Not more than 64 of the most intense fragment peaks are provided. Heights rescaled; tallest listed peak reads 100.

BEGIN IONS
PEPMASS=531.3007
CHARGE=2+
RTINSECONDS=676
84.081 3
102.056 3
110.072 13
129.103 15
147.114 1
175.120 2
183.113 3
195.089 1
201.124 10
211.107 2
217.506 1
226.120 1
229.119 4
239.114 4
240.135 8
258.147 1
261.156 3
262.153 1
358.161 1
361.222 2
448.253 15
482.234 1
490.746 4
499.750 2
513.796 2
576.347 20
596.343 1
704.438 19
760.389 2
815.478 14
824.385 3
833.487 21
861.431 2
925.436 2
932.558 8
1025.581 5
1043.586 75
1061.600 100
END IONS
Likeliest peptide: EVEKKSVSR - 0.99
Monoisotopic mass: 1060.5877 Da | Precursor mass error: -0.8 ppm | Intensity explained: 60% | Bonds covered: 8 of 8 | Taxon: Homo sapiens | Stretches of unproven order: none
Peak labels:
- 175.12: y1 +R
- 262.15: y2 +S
- 361.22: y3 +V
- 448.25: y4 +S
- 576.35: y5 +K
- 704.44: y6 +K
- 833.49: y7 +E
- 932.56: y8 +V
- 229.12: b2 +EV
- 358.16: b3 +E
- 815.48: y7-H2O
- 211.11: b2-H2O
- 596.34: b5-H2O
- 102.06: a1
- 201.12: a2
- 1061.60: parent
- 84.08: imm K-NH3

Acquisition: The sample was prepared from Homo sapiens. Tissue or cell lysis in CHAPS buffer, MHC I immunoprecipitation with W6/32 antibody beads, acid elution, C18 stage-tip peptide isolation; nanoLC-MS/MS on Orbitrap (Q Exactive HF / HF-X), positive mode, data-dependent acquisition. Protease: none.